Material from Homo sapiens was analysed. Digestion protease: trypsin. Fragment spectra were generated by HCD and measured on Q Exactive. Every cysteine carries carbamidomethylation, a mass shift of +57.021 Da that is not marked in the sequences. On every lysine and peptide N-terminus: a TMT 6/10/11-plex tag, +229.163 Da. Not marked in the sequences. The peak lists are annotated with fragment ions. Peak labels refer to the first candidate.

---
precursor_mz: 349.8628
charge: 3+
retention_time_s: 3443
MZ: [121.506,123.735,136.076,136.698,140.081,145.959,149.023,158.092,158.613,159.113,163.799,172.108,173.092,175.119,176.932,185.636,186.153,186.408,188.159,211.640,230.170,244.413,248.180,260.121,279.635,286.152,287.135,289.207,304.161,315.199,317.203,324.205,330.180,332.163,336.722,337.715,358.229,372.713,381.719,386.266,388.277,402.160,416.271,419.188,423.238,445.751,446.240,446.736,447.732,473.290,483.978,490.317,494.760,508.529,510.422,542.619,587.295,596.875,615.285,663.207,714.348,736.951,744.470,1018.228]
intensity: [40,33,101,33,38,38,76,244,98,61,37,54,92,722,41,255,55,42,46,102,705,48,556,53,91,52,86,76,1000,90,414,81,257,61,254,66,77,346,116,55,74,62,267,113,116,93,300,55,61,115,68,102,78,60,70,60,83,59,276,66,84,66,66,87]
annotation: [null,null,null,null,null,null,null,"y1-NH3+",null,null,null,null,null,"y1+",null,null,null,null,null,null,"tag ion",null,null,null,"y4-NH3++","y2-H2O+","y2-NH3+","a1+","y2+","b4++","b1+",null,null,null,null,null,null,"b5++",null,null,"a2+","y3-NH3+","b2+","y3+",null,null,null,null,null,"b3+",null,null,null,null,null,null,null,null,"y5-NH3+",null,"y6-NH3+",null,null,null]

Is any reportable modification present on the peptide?
No, there is none to report.

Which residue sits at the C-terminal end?
R = arginine.

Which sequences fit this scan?
SVGRDER
Chance of being right: 99%

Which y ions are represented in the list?
y1, y2 and y3.

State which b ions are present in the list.
b1, b2, b3, b4 and b5.